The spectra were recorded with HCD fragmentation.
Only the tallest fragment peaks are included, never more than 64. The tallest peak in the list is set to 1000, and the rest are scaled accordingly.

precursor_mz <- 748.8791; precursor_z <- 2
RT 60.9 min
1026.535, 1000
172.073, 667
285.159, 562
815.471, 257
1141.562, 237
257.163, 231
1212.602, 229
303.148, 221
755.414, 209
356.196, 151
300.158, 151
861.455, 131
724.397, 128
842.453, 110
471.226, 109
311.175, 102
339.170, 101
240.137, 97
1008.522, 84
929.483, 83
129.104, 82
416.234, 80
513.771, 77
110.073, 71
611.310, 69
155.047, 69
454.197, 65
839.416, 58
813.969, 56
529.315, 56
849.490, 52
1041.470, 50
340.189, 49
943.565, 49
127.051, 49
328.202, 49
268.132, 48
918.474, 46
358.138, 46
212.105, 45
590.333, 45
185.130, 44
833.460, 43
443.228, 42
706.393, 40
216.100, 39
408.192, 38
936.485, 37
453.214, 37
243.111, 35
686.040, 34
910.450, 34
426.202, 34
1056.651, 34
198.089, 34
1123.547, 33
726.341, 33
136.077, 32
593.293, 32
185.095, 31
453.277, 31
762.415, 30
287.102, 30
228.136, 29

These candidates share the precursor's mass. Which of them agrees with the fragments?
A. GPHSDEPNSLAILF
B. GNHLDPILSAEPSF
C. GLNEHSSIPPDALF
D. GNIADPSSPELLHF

Candidate D. The matched b and y ions number 0 for A, 1 for B, 2 for C and 14 for D.

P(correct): 99%
Ions assigned:
* 110.073 = immonium H
* 155.047 = b2-NH3
* 172.073 = b2
* 185.095 = int PS
* 185.130 = int IA
* 228.136 = int NI
* 257.163 = a3
* 268.132 = b3-NH3
* 285.159 = b3
* 300.158 = int IAD
* 303.148 = y2
* 328.202 = a4
* 339.170 = b4-NH3
* 340.189 = int PEL
* 356.196 = b4
* 416.234 = y3
* 443.228 = a5
* 453.214 = b5-H2O
* 453.277 = int PELL
* 454.197 = b5-NH3
* 471.226 = b5
* 513.771 = y9 2+
* 529.315 = y4
* 590.333 = int PELLH
* 611.310 = int PSSPEL
* 755.414 = y6
* 842.453 = y7
* 929.483 = y8
* 1008.522 = y9-H2O
* 1026.535 = y9
* 1123.547 = y10-H2O
* 1141.562 = y10
* 1212.602 = y11